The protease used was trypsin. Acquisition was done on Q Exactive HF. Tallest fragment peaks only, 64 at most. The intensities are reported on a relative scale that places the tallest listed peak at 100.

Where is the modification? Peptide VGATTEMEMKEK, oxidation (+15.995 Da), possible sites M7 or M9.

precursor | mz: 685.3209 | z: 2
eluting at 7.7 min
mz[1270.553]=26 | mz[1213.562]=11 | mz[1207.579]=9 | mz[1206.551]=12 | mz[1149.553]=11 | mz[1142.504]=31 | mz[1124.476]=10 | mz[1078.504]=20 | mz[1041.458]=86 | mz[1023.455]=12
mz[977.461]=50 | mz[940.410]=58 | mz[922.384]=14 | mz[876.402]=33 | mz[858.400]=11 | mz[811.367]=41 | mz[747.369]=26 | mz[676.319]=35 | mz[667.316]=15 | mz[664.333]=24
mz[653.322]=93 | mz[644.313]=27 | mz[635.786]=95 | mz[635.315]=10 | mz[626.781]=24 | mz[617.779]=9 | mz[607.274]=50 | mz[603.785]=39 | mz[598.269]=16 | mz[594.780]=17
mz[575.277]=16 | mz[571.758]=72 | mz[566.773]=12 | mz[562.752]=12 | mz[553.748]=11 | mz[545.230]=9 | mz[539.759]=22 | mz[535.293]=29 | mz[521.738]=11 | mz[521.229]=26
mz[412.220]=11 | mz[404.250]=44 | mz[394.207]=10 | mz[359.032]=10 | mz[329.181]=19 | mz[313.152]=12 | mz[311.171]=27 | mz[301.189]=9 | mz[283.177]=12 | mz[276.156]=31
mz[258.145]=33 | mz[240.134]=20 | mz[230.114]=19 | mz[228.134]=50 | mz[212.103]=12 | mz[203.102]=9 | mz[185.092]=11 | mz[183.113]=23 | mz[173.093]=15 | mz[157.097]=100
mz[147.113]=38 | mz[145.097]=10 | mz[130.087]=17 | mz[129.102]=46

Modified at M7: VGATTEM[Oxidation]EMKEK. Modification at M7 explains y4 at 535.293 and y5 at 664.333; modification at M9 does not.

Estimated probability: 0.99
Interpreted peaks:
y1: 147.11
y2: 276.16
y3: 404.25
y4: 535.29
y5: 664.33
y6: 811.37
y7: 940.41
y8: 1041.46
y8(2+): 521.23
y9: 1142.50
y9(2+): 571.76
y10(2+): 607.27
y11: 1270.55
y11(2+): 635.79
b2: 157.10
b3: 228.13
b4: 329.18
y1-NH3: 130.09
y2-H2O: 258.15
y6-CH4SO: 747.37
y8-CH4SO: 977.46
y8-H2O: 1023.46
y9-CH4SO: 1078.50
y9-CH4SO(2+): 539.76
y9-H2O(2+): 562.75
y10-CH4SO(2+): 575.28
y10-H2O(2+): 598.27
y11-CH4SO(2+): 603.79
y11-H2O(2+): 626.78
b4-H2O: 311.17
b5-H2O: 412.22
a2: 129.10
a4: 301.19
precursor-CH4SO(2+): 653.32
precursor-H2O(2+): 676.32
int. AT-CO: 145.10
int. AT: 173.09
int. TT-H2O: 185.09
int. TT: 203.10
int. GAT-H2O: 212.10
int. GAT: 230.11